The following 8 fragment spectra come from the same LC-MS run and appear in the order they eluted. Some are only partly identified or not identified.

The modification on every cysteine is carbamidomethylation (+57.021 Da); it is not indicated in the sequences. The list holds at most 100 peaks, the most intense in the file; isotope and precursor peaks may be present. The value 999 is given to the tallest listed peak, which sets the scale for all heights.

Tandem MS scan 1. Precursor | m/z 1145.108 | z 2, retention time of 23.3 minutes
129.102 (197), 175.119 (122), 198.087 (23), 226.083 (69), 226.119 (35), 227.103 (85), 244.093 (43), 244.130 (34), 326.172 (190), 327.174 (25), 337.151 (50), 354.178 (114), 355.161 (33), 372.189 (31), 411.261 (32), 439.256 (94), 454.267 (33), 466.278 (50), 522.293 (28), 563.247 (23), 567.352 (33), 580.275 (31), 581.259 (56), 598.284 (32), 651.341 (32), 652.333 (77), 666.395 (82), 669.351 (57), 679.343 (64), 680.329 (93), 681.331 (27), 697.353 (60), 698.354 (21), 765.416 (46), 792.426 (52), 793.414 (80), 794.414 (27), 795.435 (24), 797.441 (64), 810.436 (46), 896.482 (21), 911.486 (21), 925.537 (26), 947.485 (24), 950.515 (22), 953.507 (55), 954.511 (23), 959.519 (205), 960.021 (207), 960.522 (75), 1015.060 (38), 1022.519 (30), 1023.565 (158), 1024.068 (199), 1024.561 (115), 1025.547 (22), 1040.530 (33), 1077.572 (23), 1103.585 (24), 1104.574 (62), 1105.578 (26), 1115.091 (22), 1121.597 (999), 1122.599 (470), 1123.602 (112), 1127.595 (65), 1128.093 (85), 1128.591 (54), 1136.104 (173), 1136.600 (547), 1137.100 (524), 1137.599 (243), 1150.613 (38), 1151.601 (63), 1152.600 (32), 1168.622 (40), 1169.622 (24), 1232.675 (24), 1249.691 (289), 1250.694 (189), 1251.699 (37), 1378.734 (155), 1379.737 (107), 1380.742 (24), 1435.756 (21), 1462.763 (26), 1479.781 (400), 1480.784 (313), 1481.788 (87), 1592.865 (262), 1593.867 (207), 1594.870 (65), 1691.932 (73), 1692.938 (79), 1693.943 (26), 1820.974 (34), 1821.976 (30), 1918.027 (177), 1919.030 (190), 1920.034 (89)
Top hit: QDKPEVITEKPAGTETVYKR
ID confidence: confident, 99%
Other contenders: none found
Monoisotopic mass: 2288.2012 Da
Matched peaks:
mz,ion
175.119,y1
226.083,b2-H2O
226.119,internal PAG
227.103,internal PE
244.093,b2
244.130,internal DK
326.172,internal PEV
327.174,internal PEV M+1
354.178,b3-H2O
355.161,b3-NH3
372.189,b3
439.256,internal PEVI
454.267,internal KPEV
466.278,y3
580.275,b5-H2O
581.259,b5-NH3
598.284,b5
666.395,y5
669.351,internal PEVITE
679.343,b6-H2O
680.329,b6-NH3
681.331,b6-NH3 M+1
697.353,b6
698.354,b6 M+1
792.426,b7-H2O
793.414,b7-NH3
794.414,b7-NH3 M+1
795.435,y6
810.436,b7
896.482,y7
911.486,b8
950.515,y17-H2O++
953.507,y8
954.511,y8 M+1
959.519,y17++
960.021,y17++ M+1
960.522,y17++ M+2
1015.060,y18-NH3++
1022.519,b9-H2O
1023.565,y18++
1024.068,y18++ M+1
1024.561,y18++ M+2
1040.530,b9
1103.585,y10-H2O
1104.574,y10-NH3
1105.578,y10-NH3 M+1
1121.597,y10
1122.599,y10 M+1
1123.602,y10 M+2
1136.104,parent-H2O++
1136.600,parent-NH3++
1137.100,parent-NH3++ M+1
1137.599,parent-NH3++ M+2
1150.613,b10-H2O
1151.601,b10-NH3
1152.600,b10-NH3 M+1
1168.622,b10
1169.622,b10 M+1
1232.675,y11-NH3
1249.691,y11
1250.694,y11 M+1
1251.699,y11 M+2
1378.734,y12
1379.737,y12 M+1
1380.742,y12 M+2
1462.763,y13-NH3
1479.781,y13
1480.784,y13 M+1
1481.788,y13 M+2
1592.865,y14
1593.867,y14 M+1
1594.870,y14 M+2
1691.932,y15
1692.938,y15 M+1
1693.943,y15 M+2
1820.974,y16
1821.976,y16 M+1
1918.027,y17
1919.030,y17 M+1
1920.034,y17 M+2

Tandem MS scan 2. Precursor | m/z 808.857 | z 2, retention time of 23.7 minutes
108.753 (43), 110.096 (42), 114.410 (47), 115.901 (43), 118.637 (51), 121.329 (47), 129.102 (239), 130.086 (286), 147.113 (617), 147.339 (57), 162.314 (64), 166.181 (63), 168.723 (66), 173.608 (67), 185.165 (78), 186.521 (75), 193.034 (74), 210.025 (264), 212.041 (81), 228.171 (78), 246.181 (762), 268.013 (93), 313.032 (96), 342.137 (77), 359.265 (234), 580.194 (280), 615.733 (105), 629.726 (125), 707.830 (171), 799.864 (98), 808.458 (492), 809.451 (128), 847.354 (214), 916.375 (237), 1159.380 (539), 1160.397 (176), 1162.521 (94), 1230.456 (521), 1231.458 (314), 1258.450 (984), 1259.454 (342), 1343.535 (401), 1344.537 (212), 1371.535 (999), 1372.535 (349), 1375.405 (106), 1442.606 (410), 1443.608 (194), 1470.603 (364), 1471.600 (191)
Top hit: KGEAELSLDDM(+15.99)LVK + an iron(III) ion in place of three protons (+52.911 Da) (site open)
ID confidence: unlikely, 25%
Other contenders: something else (likely, 75%)
Matched peaks:
mz,ion
129.102,y1-H2O
130.086,y1-NH3
147.113,y1
228.171,y2-H2O
246.181,y2
359.265,y3
629.726,b11++
1230.456,a11
1231.458,a11 M+1
1258.450,b11
1259.454,b11 M+1
1343.535,a12
1344.537,a12 M+1
1371.535,b12
1372.535,b12 M+1
1442.606,a13
1443.608,a13 M+1
1470.603,b13
1471.600,b13 M+1

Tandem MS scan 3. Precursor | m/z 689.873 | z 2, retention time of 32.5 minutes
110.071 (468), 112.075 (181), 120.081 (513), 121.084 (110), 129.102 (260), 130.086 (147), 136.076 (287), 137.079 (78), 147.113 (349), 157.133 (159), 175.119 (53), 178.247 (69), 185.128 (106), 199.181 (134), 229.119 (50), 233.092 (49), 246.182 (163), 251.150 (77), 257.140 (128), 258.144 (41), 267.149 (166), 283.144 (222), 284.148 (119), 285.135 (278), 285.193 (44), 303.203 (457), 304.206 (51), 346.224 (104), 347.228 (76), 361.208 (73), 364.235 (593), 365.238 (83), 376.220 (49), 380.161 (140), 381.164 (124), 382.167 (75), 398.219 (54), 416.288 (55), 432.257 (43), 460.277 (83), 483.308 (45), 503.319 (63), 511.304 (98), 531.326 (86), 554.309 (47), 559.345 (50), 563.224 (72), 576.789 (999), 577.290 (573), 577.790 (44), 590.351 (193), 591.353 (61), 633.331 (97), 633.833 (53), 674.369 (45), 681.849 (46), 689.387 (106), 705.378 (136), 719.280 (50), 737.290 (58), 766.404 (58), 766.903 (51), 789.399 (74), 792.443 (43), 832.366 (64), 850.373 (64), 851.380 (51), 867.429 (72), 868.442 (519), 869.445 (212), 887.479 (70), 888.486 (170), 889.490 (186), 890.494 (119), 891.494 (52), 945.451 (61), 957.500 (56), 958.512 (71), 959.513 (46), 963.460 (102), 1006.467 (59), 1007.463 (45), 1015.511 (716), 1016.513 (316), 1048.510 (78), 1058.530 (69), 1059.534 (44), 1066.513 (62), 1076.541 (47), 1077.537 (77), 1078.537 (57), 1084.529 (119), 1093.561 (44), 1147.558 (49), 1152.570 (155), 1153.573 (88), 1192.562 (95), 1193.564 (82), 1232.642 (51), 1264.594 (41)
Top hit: LLHFYDSSIK(+27.99)K
ID confidence: probable, 90%
Other contenders: none found
Monoisotopic mass: 1377.7293 Da
Matched peaks:
mz,ion
110.071,Imm-H
120.081,Imm-F
121.084,Imm-F M+1
129.102,y1-H2O
130.086,y1-NH3
136.076,Imm-Y
137.079,Imm-Y M+1
147.113,y1
199.181,a2
251.150,internal LH
257.140,internal HF-CO
258.144,internal HF-CO M+1
285.135,internal HF
285.193,y2-H2O
303.203,y2
304.206,y2 M+1
346.224,b3-H2O
364.235,b3
365.238,b3 M+1
398.219,internal LHF
416.288,y3
483.308,a4
503.319,y4
511.304,b4
563.224,internal HFYD
576.789,y9++
577.290,y9++ M+1
577.790,y9++ M+2
590.351,y5
591.353,y5 M+1
633.331,y10++
633.833,y10++ M+1
674.369,b5
705.378,y6
789.399,b6
868.442,y7
869.445,y7 M+1
945.451,b8-H2O
963.460,b8
1015.511,y8
1016.513,y8 M+1
1058.530,b9-H2O
1059.534,b9-H2O M+1
1076.541,b9
1152.570,y9
1153.573,y9 M+1
1232.642,b10

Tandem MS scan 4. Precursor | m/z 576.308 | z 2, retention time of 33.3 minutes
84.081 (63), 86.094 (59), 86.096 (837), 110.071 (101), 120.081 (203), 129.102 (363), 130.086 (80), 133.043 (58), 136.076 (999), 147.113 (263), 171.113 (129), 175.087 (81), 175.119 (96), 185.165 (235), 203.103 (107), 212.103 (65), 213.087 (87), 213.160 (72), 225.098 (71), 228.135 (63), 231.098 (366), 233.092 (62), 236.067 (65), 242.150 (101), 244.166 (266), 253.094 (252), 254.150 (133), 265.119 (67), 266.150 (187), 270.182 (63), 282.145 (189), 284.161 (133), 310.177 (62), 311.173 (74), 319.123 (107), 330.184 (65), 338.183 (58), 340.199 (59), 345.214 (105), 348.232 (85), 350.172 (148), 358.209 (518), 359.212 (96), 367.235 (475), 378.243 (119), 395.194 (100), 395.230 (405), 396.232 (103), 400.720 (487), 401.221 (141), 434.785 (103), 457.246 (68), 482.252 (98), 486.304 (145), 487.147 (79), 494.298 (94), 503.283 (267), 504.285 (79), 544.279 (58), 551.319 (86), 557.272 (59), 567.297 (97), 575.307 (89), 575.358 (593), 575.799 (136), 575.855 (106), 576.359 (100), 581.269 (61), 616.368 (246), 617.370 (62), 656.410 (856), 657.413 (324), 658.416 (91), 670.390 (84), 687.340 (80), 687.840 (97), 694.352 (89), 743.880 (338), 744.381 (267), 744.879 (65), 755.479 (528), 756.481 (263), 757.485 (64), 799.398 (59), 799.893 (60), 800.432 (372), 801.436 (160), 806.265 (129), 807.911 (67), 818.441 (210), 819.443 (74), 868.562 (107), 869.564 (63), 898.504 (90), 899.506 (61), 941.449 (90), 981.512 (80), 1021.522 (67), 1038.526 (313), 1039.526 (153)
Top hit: IGYW(+15.99)LGTTPK
ID confidence: probable, 90%
Other contenders: none found
Monoisotopic mass: 1150.6023 Da
Matched peaks:
mz,ion
84.081,Imm-K-NH3
86.096,Imm-L/I
129.102,y1-H2O
130.086,y1-NH3
136.076,Imm-Y
147.113,y1
171.113,b2
244.166,y2
345.214,y3
400.720,y7-H2O++
401.221,y7-H2O++ M+1
482.252,y8-H2O++
503.283,y5
504.285,y5 M+1
616.368,y6
617.370,y6 M+1
800.432,y7-H2O
801.436,y7-H2O M+1
818.441,y7
819.443,y7 M+1
981.512,y8
1038.526,y9
1039.526,y9 M+1

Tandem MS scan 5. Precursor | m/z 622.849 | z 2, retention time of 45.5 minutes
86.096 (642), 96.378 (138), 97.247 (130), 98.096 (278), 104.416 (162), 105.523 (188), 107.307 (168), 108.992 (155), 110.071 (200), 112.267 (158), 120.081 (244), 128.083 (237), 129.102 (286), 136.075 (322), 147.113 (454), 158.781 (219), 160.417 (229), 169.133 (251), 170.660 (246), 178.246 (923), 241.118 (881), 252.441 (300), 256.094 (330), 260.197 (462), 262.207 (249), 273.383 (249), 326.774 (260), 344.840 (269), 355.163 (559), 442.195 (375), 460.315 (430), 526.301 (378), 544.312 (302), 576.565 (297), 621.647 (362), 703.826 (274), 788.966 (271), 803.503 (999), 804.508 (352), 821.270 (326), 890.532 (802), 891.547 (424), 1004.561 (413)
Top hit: (+26.02)-VDNSPVFTVIK
ID confidence: probable, 90%
Other contenders: none found
Monoisotopic mass: 1243.6812 Da
Matched peaks:
mz,ion
86.096,Imm-L/I
98.096,a1
120.081,Imm-F
129.102,y1-H2O
147.113,y1
241.118,b2
260.197,y2
355.163,b3
442.195,b4
460.315,y4
544.312,internal PVFTV
803.503,y7
804.508,y7 M+1
890.532,y8
1004.561,y9

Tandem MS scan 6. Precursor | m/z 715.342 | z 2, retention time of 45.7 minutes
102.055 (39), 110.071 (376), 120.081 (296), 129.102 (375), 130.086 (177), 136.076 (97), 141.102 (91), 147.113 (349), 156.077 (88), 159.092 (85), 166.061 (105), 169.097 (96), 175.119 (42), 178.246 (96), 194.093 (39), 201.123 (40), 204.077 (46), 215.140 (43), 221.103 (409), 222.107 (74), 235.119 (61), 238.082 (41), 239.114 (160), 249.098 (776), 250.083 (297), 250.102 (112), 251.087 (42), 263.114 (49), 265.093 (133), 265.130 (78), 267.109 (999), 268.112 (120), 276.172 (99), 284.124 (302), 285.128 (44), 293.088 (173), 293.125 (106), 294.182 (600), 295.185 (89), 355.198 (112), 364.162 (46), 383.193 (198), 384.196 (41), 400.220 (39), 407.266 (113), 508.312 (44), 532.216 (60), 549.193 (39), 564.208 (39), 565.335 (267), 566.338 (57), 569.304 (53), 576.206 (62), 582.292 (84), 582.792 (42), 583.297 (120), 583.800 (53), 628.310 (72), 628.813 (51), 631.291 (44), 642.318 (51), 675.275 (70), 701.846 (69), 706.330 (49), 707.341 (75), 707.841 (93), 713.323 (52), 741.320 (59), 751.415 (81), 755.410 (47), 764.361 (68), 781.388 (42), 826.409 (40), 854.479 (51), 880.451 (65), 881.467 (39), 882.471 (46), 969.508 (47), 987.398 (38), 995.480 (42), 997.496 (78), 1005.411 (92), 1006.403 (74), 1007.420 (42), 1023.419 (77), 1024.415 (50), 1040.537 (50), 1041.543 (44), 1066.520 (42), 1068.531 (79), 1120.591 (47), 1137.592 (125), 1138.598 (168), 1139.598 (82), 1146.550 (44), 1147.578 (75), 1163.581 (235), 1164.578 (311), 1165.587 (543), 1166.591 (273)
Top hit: EHPADEWGTIFK
ID confidence: likely, 75%
Other contenders: something else (unlikely, 25%)
Matched peaks:
mz,ion
102.055,a1
110.071,Imm-H
120.081,Imm-F
129.102,y1-H2O
130.086,y1-NH3
141.102,internal PA-CO
147.113,y1
159.092,Imm-W
169.097,internal PA
215.140,internal TI
235.119,internal HP
239.114,a2
249.098,b2-H2O
250.102,b2-H2O M+1
267.109,b2
268.112,b2 M+1
276.172,y2-H2O
284.124,internal PAD
285.128,internal PAD M+1
294.182,y2
295.185,y2 M+1
364.162,b3
407.266,y3
508.312,y4
532.216,b5-H2O
565.335,y5
566.338,y5 M+1
582.292,y10++
582.792,y10++ M+1
706.330,parent-H2O++
751.415,y6
880.451,y7
995.480,y8
1005.411,b9-H2O
1023.419,b9
1024.415,b9 M+1
1066.520,y9
1146.550,y10-NH3
1163.581,y10
1164.578,y10 M+1

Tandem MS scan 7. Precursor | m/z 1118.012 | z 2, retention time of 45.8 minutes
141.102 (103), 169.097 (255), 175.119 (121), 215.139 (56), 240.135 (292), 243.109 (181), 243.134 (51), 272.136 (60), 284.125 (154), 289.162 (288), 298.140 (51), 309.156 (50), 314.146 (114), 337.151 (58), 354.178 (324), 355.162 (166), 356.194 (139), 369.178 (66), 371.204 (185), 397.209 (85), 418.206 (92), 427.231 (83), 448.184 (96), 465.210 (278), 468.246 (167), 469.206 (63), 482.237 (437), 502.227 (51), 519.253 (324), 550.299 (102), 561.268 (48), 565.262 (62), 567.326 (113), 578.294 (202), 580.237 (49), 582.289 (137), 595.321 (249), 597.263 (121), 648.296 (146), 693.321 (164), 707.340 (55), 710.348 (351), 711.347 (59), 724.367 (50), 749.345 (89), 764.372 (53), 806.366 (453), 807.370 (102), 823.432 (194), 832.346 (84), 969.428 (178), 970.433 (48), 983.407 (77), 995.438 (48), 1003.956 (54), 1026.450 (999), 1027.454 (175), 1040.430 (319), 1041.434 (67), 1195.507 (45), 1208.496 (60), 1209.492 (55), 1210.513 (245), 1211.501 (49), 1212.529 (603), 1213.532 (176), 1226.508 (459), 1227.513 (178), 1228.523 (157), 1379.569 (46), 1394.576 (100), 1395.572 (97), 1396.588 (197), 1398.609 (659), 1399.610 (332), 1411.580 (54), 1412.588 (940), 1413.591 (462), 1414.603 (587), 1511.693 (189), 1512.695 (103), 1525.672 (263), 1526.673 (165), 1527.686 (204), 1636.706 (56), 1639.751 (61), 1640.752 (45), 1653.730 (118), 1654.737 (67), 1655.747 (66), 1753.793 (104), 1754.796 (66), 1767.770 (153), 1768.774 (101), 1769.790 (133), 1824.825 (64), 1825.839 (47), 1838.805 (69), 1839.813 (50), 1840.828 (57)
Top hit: no confident match

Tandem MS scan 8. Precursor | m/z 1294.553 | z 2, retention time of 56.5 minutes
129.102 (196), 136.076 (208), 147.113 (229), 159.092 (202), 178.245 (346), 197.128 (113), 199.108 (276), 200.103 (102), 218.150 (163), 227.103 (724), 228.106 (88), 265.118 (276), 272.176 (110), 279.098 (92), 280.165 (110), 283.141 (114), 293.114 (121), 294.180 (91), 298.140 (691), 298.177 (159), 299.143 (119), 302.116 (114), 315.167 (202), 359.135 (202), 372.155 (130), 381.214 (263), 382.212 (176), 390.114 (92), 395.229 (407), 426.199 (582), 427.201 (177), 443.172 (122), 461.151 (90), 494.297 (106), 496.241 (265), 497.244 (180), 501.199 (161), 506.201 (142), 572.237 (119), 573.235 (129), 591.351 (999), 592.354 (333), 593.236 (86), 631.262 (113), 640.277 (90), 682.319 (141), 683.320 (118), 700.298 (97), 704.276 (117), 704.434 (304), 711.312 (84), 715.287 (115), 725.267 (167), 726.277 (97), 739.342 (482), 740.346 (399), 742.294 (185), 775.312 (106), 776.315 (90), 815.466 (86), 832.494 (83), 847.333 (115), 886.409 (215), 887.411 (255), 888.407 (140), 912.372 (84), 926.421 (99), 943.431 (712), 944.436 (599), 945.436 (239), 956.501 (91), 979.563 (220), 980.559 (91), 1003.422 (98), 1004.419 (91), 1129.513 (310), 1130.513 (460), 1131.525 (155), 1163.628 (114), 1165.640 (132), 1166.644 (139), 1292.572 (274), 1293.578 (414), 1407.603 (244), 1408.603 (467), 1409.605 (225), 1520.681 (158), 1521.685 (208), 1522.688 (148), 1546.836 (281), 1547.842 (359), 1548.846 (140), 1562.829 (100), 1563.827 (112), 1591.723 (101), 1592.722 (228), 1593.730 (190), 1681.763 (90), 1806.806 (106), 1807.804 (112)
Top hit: EYPEAQM(+15.99)MAIDYWGFGWDYAK selected as M+1
ID confidence: probable, 90%
Other contenders: EYPEAQMM(+15.99)AIDYWGFGWDYAK selected as M+1 (unlikely, 10%)
Too few site-determining ions to place the modification firmly.
Monoisotopic mass: 2586.0872 Da
Matched peaks for the first candidate:
mz,ion
129.102,y1-H2O
136.076,Imm-Y
147.113,y1
159.092,Imm-W
218.150,y2
265.118,a2
293.114,b2
298.140,internal PEA
299.143,internal PEA M+1
359.135,internal GWD
372.155,b3-H2O
381.214,y3
426.199,internal PEAQ
427.201,internal PEAQ M+1
496.241,y4
497.244,y4 M+1
501.199,b4-H2O
506.201,internal FGWD
572.237,b5-H2O
573.235,internal PEAQM(+15.99)
682.319,y5
683.320,y5 M+1
700.298,b6-H2O
704.276,internal PEAQM(+15.99)M
739.342,y6
740.346,y6 M+1
847.333,b7-H2O
886.409,y7
887.411,y7 M+1
888.407,y7 M+2
943.431,y8
944.436,y8 M+1
945.436,y8 M+2
1003.422,b9-CH4SO
1004.419,b9-CH4SO M+1
1129.513,y9
1130.513,y9 M+1
1131.525,y9 M+2
1292.572,y10
1293.578,y10 M+1
1407.603,y11
1408.603,y11 M+1
1409.605,y11 M+2
1520.681,y12
1521.685,y12 M+1
1522.688,y12 M+2
1591.723,y13
1592.722,y13 M+1
1593.730,y13 M+2

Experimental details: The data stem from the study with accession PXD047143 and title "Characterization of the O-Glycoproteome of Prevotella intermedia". This sample is of Prevotella intermedia ATCC 25611 = DSM 20706 origin. Conditions of this sample: strain: ATCC 25611. Proteolysis: trypsin. MS used: Orbitrap Fusion Lumos.